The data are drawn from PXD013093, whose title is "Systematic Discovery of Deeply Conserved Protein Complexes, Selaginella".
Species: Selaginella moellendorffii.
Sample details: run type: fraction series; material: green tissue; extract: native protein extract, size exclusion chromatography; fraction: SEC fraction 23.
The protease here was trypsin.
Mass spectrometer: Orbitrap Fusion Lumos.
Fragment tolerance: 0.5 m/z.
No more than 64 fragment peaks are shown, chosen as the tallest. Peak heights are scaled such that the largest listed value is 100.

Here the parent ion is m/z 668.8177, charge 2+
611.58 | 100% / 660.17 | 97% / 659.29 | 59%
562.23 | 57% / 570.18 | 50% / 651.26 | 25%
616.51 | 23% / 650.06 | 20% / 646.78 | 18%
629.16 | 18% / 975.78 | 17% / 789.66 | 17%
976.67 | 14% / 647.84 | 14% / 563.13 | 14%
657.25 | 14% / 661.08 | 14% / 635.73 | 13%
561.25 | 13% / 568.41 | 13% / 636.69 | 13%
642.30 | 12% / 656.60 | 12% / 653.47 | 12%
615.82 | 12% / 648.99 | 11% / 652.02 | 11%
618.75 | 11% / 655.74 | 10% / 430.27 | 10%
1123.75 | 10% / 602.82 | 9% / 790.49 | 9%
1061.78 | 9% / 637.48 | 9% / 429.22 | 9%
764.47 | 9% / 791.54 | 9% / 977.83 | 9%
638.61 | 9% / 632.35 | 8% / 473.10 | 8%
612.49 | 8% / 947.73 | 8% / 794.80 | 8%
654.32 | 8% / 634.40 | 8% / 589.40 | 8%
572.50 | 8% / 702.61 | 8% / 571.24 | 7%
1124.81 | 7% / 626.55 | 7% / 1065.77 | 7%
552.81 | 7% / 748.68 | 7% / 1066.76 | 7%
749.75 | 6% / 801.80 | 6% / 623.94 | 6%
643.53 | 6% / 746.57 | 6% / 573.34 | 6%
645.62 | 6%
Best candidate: DRETSINMNTR (fairly high)
Modified residues: none | Molecular formula: C51H89N19O21S | Share of listed intensity explained: 21% | Bond coverage: 2 of 10 | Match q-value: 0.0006 | Measured neutral mass: 1335.621 Da | Residues whose order the peaks leave open: R2-S5, I6-R11
Interpreted peaks: 589.40 = b5 | 611.58 = y10++ | 660.17 = precursor-H2O++